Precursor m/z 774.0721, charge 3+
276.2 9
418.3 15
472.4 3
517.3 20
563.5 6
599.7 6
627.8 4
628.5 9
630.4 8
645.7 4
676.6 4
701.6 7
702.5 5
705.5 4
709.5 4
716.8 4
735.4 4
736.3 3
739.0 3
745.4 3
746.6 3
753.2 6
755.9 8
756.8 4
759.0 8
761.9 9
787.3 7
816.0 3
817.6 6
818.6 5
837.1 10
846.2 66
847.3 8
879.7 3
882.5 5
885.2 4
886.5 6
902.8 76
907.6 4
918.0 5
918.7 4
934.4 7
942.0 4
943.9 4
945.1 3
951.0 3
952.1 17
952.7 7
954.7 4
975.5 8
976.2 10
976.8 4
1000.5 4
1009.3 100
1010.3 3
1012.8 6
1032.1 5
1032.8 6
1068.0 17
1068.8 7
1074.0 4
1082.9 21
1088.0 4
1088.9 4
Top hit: [Carbamidomethyl]-VFNVLGETIDLKEEISDSVR (high, 85%)
Mods: carbamidomethylation on the N-terminus
Formula: C101H166N26O36
Intensity explained: 57%
From protein: ATP synthase subunit beta (atpD, A6QIU7)
Organism: Staphylococcus aureus
Measured neutral mass: 2319.194 Da
Matched peaks:
ion	m/z
y18^2+	1009.3
y16^2+	902.8
y15^2+	846.2
y19^2+	1082.9
b4	517.3
y17^2+	952.1
b3	418.3
y15-H2O^2+	837.1
a2	276.2
b5	630.4
y8	934.4
y14^2+	817.6

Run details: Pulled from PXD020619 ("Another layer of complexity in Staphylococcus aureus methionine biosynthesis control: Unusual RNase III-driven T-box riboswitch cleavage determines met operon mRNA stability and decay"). The material is from Staphylococcus aureus subsp. aureus str. Newman. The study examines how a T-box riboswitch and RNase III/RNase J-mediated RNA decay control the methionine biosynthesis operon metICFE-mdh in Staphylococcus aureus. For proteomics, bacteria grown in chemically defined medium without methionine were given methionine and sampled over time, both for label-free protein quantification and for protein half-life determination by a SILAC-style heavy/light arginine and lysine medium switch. Experimental condition: strain: Newman; material: cells; medium: chemically defined medium without methionine; treatment: methionine addition after methionine deprivation; dose: 10 mM methionine; time: 60 min after methionine addition; method: Orbitrap Elite, label-free. The protease used was trypsin. Fragmented by CID. Fragment tolerance: 0.5 m/z.